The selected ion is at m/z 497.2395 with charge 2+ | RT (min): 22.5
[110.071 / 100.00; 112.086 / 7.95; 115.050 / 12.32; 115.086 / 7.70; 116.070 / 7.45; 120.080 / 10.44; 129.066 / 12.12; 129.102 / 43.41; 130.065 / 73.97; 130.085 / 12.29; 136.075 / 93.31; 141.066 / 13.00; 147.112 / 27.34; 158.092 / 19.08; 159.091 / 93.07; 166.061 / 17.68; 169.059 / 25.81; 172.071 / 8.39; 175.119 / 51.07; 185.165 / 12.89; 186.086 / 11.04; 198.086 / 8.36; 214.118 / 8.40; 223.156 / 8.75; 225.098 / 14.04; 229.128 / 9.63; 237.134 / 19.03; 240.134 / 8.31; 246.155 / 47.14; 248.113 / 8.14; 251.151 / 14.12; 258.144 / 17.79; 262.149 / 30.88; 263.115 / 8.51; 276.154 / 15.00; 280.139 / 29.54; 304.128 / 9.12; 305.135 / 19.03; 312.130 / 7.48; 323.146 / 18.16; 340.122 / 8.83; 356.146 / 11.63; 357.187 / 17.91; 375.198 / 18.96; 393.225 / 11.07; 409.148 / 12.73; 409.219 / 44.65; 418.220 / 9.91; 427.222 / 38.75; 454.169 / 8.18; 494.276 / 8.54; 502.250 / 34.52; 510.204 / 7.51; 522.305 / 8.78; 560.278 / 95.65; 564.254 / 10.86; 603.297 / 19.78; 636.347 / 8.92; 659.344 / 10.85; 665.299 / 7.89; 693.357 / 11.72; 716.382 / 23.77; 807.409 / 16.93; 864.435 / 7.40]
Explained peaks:
175.119  y1
262.149  y2
409.219  y3
522.305  y4
636.347  y5
693.357  y6
807.409  y8
864.435  y9
158.092  y1-NH3
169.059  b2-H2O
340.122  b5-H2O
454.169  b6-H2O
112.086  Imm-R-NH3
120.080  Imm-F
Best hit: EGGGGNIFSR [0.99]
PTMs: none | Chemical formula: C41H64N14O15 | Theoretical neutral mass: 992.4676 Da | Matched intensity: 18% | Cleavages seen: 8 of 9 | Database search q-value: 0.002 | Observed mass: 992.464 Da | Residues the ladder does not order: none

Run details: The sample: organism: Plasmodium falciparum. Proteins were digested with trypsin. Which fragmentation method? HCD.